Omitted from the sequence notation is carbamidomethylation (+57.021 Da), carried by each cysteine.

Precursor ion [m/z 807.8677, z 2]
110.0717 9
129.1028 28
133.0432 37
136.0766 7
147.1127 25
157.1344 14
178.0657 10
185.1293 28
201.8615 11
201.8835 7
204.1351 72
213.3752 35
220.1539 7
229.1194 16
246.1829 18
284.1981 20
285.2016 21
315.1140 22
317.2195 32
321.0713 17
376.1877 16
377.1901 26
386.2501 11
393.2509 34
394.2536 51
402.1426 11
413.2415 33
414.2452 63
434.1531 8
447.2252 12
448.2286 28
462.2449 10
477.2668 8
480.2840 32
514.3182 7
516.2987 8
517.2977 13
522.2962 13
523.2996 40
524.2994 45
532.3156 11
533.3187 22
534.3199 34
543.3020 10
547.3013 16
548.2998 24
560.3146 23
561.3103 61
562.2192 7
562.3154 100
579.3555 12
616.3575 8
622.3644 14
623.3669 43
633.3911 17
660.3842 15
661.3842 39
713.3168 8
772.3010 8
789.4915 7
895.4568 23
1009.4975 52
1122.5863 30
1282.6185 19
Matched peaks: 147.1127 (y(1) +K), 204.1351 (y(2) +G), 317.2195 (y(3) +I), 480.2840 (y(4) +Y), 579.3555 (y(5) +V), 895.4568 (y(8) +SND), 448.2286 (y(8)++), 1009.4975 (y(9) +N), 1122.5863 (y(10) +L), 1282.6185 (y(11) +C), 129.1028 (y(1)-H2O), 713.3168 (y(12)-NH3++), 315.1140 (b(3)-H2O), 434.1531 (int CCL), 133.0432 (imm(C(cam))), 136.0766 (imm(Y))
Peptide call: ATCCLNSNDVYIGK (99%)
Modifications: only the fixed ones
Theoretical neutral mass: 1613.7178 Da
Precursor error: +1.9 ppm
Matched intensity: 29%
Bond coverage: 9 of 13
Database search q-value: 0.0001
Organism: Danio rerio
Order not fixed by the main ion series: A1-C3, S7-D9

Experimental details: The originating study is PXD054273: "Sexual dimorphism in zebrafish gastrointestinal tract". Source species: Danio rerio. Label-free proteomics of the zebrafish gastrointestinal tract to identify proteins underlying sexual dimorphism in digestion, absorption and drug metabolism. Recorded for this sample: material: gastrointestinal tract. Enzymatic digestion was performed using trypsin. Tandem mass spectra were obtained on Q Exactive HF by means of HCD fragmentation.